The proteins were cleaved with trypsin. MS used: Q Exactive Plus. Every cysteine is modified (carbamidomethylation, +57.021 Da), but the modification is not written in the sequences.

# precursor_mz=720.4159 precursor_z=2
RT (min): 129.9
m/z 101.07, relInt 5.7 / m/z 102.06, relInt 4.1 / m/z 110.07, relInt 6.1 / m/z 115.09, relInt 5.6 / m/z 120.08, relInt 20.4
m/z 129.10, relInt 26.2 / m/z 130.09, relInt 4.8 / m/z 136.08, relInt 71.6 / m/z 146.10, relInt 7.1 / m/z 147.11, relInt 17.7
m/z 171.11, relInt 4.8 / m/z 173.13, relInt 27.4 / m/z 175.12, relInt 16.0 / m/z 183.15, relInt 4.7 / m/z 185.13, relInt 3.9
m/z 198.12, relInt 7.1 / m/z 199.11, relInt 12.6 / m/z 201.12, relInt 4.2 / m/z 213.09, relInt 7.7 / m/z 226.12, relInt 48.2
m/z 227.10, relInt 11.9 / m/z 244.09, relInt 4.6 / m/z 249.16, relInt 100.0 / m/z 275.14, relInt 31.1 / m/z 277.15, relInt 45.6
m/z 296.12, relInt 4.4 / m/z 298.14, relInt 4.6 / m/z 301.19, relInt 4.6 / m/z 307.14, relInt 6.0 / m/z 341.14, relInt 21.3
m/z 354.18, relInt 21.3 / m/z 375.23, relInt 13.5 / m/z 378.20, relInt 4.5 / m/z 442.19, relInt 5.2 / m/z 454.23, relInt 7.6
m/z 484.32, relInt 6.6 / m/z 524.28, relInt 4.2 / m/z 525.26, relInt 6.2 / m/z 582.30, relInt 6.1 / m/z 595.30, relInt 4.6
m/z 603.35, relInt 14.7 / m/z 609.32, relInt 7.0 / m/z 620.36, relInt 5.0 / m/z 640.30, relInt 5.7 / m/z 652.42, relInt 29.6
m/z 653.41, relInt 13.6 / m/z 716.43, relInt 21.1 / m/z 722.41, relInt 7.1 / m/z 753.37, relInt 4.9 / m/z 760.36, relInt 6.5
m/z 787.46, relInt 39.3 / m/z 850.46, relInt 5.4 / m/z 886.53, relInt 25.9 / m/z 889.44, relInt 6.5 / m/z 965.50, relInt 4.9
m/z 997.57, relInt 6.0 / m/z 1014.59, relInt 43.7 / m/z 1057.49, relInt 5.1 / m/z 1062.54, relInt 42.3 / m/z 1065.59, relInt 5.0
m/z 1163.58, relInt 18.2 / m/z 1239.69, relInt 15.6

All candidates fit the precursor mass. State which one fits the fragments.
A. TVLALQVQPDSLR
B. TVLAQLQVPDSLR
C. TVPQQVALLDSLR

C
Matched b and y ions stand at 6 for A, 6 for B and 11 for C.

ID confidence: confident
Assignments: 1014.59 = y9+ | 787.46 = y7+ | 173.13 = a2+ | 886.53 = y8+ | 354.18 = internal-PQQ | 716.43 = y6+ | 175.12 = y1+ | 1239.69 = y11+ | 603.35 = y5+ | 375.23 = y3+ | 997.57 = y9-NH3+ | 101.07 = imm. Q | 1065.59 = b10+ | 620.36 = y11++ | 524.28 = internal-PQQVA | 201.12 = b2+
Probably mixed in: YITPDQLADLYK/2 at m/z 720.38, with 147.11 = y1+ | 277.15 = b2+ | 378.20 = b3+ | 609.32 = y5+ | 722.41 = y6+ | 850.46 = y7+ | 1062.54 = y9+ | 1163.58 = y10+